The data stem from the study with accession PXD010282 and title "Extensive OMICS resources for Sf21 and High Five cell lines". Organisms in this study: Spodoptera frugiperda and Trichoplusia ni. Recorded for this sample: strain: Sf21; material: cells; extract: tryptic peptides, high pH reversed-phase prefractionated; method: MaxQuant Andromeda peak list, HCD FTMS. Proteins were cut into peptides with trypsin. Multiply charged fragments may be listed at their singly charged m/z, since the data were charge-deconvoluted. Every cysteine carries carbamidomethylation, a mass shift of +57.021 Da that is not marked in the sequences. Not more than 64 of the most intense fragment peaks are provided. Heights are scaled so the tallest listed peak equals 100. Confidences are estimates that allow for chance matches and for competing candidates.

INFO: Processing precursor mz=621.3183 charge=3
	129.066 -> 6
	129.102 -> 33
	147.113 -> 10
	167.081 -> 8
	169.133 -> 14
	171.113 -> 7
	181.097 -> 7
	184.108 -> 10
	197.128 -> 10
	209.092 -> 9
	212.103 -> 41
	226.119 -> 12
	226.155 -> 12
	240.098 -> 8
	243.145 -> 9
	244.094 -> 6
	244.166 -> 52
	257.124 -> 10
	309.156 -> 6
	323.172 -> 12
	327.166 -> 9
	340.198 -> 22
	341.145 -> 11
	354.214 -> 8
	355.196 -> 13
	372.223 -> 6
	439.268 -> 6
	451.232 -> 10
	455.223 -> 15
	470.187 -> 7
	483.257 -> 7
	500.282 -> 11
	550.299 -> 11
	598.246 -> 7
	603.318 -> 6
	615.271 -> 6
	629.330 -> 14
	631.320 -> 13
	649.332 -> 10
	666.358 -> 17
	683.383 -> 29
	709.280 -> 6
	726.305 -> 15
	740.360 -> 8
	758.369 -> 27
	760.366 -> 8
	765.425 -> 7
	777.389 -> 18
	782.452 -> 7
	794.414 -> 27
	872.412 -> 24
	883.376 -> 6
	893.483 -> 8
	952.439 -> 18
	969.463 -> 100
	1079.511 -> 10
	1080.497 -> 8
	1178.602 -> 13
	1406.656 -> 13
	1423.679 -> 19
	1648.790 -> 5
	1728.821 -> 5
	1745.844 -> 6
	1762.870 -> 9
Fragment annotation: 147.11 -> y1 | 244.17 -> y2 | 372.22 -> y3 | 500.28 -> y4 | 629.33 -> y5 | 758.37 -> y6 | 872.41 -> y7 | 969.46 -> y8 | 1423.68 -> y12 | 1762.87 -> y15 | 197.13 -> b2 | 439.27 -> b4 | 765.43 -> b7 | 893.48 -> b8 | 129.10 -> y1-H2O | 226.16 -> y2-H2O | 354.21 -> y3-H2O | 355.20 -> y3-NH3 | 483.26 -> y4-NH3 | 740.36 -> y6-H2O | 952.44 -> y8-NH3 | 1079.51 -> y9-H2O | 1080.50 -> y9-NH3 | 1406.66 -> y12-NH3 | 1648.79 -> y14-NH3 | 1745.84 -> y15-NH3 | 169.13 -> a2 | 184.11 -> internal-PN-CO | 212.10 -> internal-PN | 226.12 -> internal-QP | 243.15 -> internal-NK | 244.09 -> internal-NE | 257.12 -> internal-QQ | 309.16 -> internal-PTQ-H2O | 327.17 -> internal-PTQ | 340.20 -> internal-PNK | 341.15 -> internal-PNE | 455.22 -> internal-PTQQ | 470.19 -> internal-PNEE | 598.25 -> internal-PNEEQ | 666.36 -> internal-PNKPTQ | 726.31 -> internal-PNEEQQ
What it could be:
1. VPNKPTQQPNEEQQPK, secure
Formula: C79H128N24O28 | Calculated mass: 1860.9330 Da | Precursor error: +0.0 ppm | Backbone bonds with an ion: 12 of 15 | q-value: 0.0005 | Precursor neutral mass: 1860.933 Da